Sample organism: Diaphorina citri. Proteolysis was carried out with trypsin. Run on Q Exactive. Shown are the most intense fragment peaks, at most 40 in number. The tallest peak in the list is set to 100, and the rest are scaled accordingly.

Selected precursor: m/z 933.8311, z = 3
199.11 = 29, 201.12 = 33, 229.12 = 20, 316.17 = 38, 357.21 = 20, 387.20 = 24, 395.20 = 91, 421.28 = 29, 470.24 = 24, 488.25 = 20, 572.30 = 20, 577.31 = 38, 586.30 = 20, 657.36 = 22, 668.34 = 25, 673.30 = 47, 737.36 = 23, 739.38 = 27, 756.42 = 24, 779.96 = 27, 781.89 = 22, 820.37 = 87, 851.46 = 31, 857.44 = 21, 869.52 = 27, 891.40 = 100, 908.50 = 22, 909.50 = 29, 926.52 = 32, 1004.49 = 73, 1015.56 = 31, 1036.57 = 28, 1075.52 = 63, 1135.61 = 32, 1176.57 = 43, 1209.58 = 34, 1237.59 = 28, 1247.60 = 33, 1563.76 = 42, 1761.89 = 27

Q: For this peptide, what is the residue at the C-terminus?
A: That is arginine (R).

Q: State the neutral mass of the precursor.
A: 2798.471 Da; that is (m/z − 1.00728) times 3.

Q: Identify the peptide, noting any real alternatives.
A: AVVSQSALLGIPTPAFATALAFYDGYR [near certain, 99%]

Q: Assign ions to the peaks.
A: 199.11 [internal-PT] | 316.17 [internal-PAF] | 357.21 [b4] | 387.20 [internal-PAFA] | 395.20 [y3] | 488.25 [internal-PAFAT] | 572.30 [b6] | 673.30 [y5] | 756.42 [b8] | 781.89 [y14^2] | 820.37 [y6] | 869.52 [b9] | 891.40 [y7] | 908.50 [b10-H2O] | 909.50 [b10-NH3] | 926.52 [b10] | 1004.49 [y8] | 1075.52 [y9] | 1176.57 [y10] | 1247.60 [y11]

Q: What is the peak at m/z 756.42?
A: The peak at m/z 756.42 is b8: the first 8 residues (AVVSQSAL), charge 1+.